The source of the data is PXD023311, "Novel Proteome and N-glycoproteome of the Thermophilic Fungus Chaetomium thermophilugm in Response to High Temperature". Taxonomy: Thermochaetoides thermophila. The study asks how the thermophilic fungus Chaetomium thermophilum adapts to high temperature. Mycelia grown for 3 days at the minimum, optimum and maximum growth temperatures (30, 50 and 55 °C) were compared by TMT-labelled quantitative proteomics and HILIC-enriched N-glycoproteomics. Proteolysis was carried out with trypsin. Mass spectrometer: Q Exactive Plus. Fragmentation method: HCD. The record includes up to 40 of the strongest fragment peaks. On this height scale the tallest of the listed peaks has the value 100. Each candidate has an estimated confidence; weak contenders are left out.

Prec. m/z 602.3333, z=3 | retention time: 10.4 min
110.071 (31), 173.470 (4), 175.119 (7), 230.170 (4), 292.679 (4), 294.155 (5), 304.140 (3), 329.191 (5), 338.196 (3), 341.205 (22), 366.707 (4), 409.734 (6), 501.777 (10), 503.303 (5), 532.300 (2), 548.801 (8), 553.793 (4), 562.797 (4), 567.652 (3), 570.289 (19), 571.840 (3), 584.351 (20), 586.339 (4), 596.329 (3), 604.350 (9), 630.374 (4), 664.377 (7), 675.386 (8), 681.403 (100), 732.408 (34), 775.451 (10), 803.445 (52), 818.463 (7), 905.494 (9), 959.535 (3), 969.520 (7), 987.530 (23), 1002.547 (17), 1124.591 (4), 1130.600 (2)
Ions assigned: 175.12 -> y_1 +R, 584.35 -> y_5, 292.68 -> y_5(2+), 681.40 -> y_6 +P, 341.21 -> y_6(2+), 818.46 -> y_7 +H, 409.73 -> y_7(2+), 905.49 -> y_8 +S, 1002.55 -> y_9 +P, 501.78 -> y_9(2+), 1130.60 -> y_11 +GA, 503.30 -> b_3 +[+229.1629]-TAT, 604.35 -> b_4 +T, 675.39 -> b_5 +A, 732.41 -> b_6 +G, 803.45 -> b_7 +A, 987.53 -> b_9 +PS, 1124.59 -> b_10 +H, 562.80 -> b_10(2+), 664.38 -> y_6-NH3, 586.34 -> b_4-H2O, 969.52 -> b_9-H2O, 553.79 -> b_10-H2O(2+), 775.45 -> a_7, 959.54 -> a_9, 596.33 -> p-H2O(3+), 110.07 -> imm(H), 230.17 -> tag ion
Interpretation: [+229.1629]-TATTAGAPSHPPQLAR
Posterior probability: 99%
Modified residues: a TMT 6/10/11-plex tag on the N-terminus
Molecular formula: C75[13C]4H130N23[15N]O24
Precursor error: -0.8 ppm
Explained intensity: 87%
Backbone bonds with an ion: 10 of 15
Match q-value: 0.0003
Protein: RING-type E3 ubiquitin transferase (CTHT_0057820, G0SCN1)
Measured neutral mass: 1803.978 Da
Residues the ladder does not order: T1-T3, P12-A15